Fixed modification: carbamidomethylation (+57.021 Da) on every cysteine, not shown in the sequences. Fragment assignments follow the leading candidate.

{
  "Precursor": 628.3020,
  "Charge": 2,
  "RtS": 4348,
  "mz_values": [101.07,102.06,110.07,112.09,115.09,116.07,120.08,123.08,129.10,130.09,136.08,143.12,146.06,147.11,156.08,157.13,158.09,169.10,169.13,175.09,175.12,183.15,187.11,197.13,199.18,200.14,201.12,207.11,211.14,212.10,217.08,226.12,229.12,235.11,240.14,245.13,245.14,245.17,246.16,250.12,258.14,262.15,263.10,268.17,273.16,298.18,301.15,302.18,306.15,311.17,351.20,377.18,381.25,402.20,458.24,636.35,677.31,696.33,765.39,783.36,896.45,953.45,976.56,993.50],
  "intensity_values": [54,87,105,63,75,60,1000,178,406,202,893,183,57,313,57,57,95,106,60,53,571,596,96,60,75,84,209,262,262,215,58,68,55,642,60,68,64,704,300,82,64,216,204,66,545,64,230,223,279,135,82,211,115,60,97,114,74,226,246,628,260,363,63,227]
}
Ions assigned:
ion	m/z
y1	175.12
y2	262.15
y6	696.33
y7	783.36
y8	896.45
y9	993.50
b2	263.10
y1-17	158.09
y2-17	245.13
a2	235.11
internal-LSG-18	240.14
internal-LSG	258.14
internal-PLS	298.18
internal-GFT	306.15
E immonium	102.06
R-17 immonium	112.09
F immonium	120.08
Proposed peptides:
1) DFPLSGFTESR, probability 99%
Calculated mass: 1254.5881 Da
Matched intensity: 35%
Backbone bonds with an ion: 6 of 10
Protein's organism: Phaeodactylum tricornutum
Neutral mass: 1254.589 Da
Order not shown by the fragments: D1-F2, G6-E9

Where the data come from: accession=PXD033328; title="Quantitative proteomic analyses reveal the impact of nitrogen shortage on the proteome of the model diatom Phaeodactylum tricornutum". Taxon: Phaeodactylum tricornutum. 20 µg protein stacked in NuPAGE gel, in-gel trypsin digestion, tip-based strong cation exchange into 4 fractions, C18 desalting; nanoLC (Reprosil C18, 140 min gradient) on Q Exactive HF, data-dependent MS/MS. The protease used was trypsin. Instrument: Q Exactive HF (fragmentation by HCD).